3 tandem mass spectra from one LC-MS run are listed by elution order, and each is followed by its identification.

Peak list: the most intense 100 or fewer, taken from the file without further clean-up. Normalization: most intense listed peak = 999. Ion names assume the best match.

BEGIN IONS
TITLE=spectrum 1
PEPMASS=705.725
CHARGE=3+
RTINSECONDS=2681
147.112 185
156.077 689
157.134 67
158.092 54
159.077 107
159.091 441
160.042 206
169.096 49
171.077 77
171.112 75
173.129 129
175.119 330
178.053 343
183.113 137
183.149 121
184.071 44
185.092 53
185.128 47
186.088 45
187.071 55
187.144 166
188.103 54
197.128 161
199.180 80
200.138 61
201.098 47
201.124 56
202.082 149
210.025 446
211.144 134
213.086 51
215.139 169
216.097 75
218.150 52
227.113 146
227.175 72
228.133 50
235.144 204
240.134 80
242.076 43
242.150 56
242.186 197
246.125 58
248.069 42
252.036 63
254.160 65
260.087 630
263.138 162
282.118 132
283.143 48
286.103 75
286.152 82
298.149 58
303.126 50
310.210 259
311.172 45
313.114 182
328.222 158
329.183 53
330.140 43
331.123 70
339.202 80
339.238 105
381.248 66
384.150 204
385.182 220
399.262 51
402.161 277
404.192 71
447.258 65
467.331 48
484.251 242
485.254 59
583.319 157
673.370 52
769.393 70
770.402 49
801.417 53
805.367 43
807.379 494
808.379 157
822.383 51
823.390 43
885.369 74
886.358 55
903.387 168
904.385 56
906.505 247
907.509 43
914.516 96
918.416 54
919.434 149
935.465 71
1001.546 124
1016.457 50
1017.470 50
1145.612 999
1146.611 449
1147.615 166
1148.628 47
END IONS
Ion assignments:
175.119 → y1
807.379 → y6
404.192 → y6^2
935.465 → y7
1145.612 → y9
260.087 → b3
331.123 → b4
402.161 → b5
906.505 → b17^2
158.092 → y1-17
286.152 → y2-18
242.076 → b3-18
313.114 → b4-18
384.150 → b5-18
310.210 → int(IIT-18)
328.222 → int(IIT)
339.238 → int(LKP)
399.262 → int(AIIT)
467.331 → int(KPIK)
808.379 → y6 M+1
1146.611 → y9 M+1
1147.615 → y9 M+2
1148.628 → y9 M+3
Leading candidate: SGDAAIITLKPIKPFC(+57.02)VER, probability 99%
Monoisotopic mass: 2114.1558 Da

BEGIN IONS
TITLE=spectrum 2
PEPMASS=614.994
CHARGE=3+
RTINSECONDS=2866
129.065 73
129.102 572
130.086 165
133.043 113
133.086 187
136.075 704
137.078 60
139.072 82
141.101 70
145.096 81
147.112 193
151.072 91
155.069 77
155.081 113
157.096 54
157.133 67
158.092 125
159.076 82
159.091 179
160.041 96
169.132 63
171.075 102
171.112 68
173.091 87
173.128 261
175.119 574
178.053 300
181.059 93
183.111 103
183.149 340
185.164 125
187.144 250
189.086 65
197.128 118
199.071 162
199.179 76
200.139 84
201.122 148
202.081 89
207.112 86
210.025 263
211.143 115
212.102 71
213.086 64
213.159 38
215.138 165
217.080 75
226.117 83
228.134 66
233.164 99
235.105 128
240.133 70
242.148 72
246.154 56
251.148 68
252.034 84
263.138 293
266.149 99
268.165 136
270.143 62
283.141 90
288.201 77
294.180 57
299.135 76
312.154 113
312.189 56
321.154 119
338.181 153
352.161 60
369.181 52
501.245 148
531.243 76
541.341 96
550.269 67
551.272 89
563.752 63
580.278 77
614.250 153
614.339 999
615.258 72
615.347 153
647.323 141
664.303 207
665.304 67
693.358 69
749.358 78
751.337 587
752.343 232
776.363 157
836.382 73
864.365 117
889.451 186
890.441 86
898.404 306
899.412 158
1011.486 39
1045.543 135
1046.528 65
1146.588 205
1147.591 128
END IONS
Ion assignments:
175.119 → y1
338.181 → y2
647.323 → y5
776.363 → y6
889.451 → y7
1045.543 → y9
1146.588 → y10
173.091 → b2
158.092 → y1-17
321.154 → y2-17
155.081 → b2-18
268.165 → b3-18
145.096 → a2
294.180 → int(PIT-18)
299.135 → int(SNP)
312.189 → int(PIT)
136.075 → immonium Y
137.078 → immonium Y M+1
1147.591 → y10 M+1
Leading candidate: ATISNPITGVLETAHYR, probability 99%
Monoisotopic mass: 1841.9636 Da

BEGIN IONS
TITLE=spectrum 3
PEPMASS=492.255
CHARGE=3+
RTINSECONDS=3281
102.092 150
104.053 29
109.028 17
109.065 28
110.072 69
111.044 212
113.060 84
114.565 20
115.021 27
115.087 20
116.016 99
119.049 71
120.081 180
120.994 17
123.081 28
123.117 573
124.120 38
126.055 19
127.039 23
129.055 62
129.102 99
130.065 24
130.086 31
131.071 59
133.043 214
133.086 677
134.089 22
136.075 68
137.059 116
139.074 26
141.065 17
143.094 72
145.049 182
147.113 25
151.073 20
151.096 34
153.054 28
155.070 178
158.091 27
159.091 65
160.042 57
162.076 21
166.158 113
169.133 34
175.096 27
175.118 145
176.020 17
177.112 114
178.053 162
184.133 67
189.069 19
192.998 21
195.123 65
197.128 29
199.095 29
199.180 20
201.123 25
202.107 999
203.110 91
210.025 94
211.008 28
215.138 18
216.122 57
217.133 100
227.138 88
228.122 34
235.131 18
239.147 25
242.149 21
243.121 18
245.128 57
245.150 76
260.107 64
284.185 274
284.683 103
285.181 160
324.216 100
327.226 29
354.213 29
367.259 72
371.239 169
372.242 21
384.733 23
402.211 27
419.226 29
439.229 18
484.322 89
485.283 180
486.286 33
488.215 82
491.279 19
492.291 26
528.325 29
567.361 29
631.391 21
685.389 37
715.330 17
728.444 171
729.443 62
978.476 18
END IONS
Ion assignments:
175.118 → y1
371.239 → y3
484.322 → y4
631.391 → y5
728.444 → y6
189.069 → b2
260.107 → b3
488.215 → b5
158.091 → y1-17
354.213 → y3-17
104.053 → immonium M
120.081 → immonium F
133.043 → immonium C(cam)
372.242 → y3 M+1
729.443 → y6 M+1
Leading candidate: MGALDVC(+57.02)PFIPVR, probability 90%
Monoisotopic mass: 1473.7472 Da

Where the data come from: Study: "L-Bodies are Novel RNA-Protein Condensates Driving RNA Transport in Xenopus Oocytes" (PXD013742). The sample originates from Xenopus laevis. Sample details: material: oocyte lysate, cross-linked, size-exclusion void-volume fractions; time: stage II oocyte; treatment: control IgG immunoprecipitation. The enzyme used for digestion was trypsin. The spectra were recorded on Q Exactive.